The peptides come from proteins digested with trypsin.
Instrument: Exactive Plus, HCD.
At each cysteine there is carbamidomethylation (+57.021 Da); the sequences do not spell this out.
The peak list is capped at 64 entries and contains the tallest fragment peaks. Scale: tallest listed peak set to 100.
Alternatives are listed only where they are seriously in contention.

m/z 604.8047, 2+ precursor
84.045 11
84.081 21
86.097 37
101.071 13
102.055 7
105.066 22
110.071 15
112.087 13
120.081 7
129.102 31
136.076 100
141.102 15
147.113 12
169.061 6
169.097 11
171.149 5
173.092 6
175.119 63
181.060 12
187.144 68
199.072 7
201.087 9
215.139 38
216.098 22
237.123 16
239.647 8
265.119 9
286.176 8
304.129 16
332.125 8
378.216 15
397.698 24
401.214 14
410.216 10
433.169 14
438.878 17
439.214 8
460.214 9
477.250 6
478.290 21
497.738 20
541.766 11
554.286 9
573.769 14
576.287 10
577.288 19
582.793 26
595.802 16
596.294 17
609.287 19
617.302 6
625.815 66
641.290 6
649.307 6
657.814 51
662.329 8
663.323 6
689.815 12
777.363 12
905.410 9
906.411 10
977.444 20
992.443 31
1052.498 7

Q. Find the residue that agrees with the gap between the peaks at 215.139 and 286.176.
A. Subtraction gives 71.037, which matches the residue mass of alanine (A) (71.037).

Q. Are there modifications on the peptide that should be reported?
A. None to report.

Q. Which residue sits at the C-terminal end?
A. Arginine (R).

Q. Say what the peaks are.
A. 84.045 [imm(E-H2O)] | 86.097 [imm(L/I)] | 102.055 [imm(E)] | 112.087 [imm(R-NH3)] | 120.081 [imm(F)] | 175.119 [y1] | 187.144 [a2] | 215.139 [b2] | 286.176 [b3] | 397.698 [y6^2] | 478.290 [y3] | 497.738 [y8^2] | 554.286 [y9^2] | 576.287 [y4-NH3] | 595.802 [precursor-H2O^2] | 596.294 [precursor-NH3^2] | 663.323 [y5-NH3] | 777.363 [y6-NH3] | 906.411 [y7-NH3] | 977.444 [y8-NH3]

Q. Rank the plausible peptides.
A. TLAENSDFRR - firm, 99%
Probably co-isolated: SQSGGEFNPER [z=2] - 216.098 [b2] | 401.214 [y3] | 662.329 [y5] | 905.410 [y8] | 992.443 [y9]